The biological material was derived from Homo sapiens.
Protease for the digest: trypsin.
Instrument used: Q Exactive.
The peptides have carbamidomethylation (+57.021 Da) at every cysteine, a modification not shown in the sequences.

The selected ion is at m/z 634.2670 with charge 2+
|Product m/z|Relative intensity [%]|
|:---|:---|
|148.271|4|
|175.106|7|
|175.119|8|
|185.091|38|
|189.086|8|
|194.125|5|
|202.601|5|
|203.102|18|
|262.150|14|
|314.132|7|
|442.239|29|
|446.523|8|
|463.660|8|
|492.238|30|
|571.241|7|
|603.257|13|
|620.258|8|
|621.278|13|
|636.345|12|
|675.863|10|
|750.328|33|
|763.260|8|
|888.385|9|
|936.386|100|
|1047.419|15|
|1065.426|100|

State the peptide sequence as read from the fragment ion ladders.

Precursor record: m/z 634.2670 | charge 2+ | neutral mass 1266.519 Da.

Reading from the C-terminal end, the y series starts at water plus a proton (19.018):
y1 175.119: +156.101 = R
y2 262.150: +87.031 = S
y4 492.238: +230.088 = a gap that may be E + T (this step gives no order)
y5 621.278: +129.040 = E
y6 750.328: +129.050 = E
y8 936.386: +186.058 = a gap that may be A + D, or E + G (this step gives no order)
y9 1065.426: +129.040 = E
Subtract the last y ion from the whole peptide (MH+): 202.10 = possibly T + T

These singly charged ions give only part of the sequence: [gap 202.10]E[gap 186.058]EE[gap 230.088]SR.

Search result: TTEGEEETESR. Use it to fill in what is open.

- TT: calculated 202.095, observed 202.10
- GE: calculated 186.064, observed 186.058
- TE: calculated 230.090, observed 230.088
Calculated mass 1266.521 Da; observed 1266.519 Da.

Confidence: almost certain
Peak annotations:
1065.426,y(9)
936.386,y(8)
185.091,b(2)-H2O
750.328,y(6)
492.238,y(4)
203.102,b(2)
1047.419,y(9)-H2O
262.150,y(2)
621.278,y(5)
175.119,y(1)
175.106,a(2)
314.132,b(3)-H2O